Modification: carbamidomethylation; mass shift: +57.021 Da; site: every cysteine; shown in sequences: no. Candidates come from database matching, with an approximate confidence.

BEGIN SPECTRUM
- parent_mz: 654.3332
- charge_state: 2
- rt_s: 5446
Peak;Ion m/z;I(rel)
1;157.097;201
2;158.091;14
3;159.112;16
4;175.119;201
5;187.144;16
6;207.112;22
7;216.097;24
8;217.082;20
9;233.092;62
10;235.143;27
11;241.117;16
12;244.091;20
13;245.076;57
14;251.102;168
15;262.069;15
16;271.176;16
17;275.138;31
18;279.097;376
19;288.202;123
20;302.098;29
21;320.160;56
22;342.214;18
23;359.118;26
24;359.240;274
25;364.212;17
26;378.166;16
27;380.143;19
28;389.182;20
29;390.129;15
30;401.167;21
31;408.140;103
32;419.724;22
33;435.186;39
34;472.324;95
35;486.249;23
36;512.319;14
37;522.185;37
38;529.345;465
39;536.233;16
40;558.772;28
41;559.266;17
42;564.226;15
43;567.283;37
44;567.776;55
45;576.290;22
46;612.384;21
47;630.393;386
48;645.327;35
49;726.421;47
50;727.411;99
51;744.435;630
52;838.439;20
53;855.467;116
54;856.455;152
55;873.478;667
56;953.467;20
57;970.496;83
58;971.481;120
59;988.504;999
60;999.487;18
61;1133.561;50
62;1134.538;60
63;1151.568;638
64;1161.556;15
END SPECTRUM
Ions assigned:
y1 175.12
y8 873.48
y9 988.50
b3 320.16
b4 435.19
y1-NH3 158.09
y8-H2O 855.47
y8-NH3 856.46
y9-H2O 970.50
y9-NH3 971.48
a2 235.14
p-H2O^2 645.33
Interpretation: YVGDVIGDLNSR, 0.65

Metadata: Source organism: Aquifex aeolicus. The sample: strain: VF5; material: cells; medium: SME mineral medium with thiosulfate under H2/CO2; time: late exponential phase; extract: total protein extract (5% SDS), S-Trap digestion. Proteolytic enzyme: trypsin. Fragmentation was carried out by HCD, with Q Exactive as the instrument.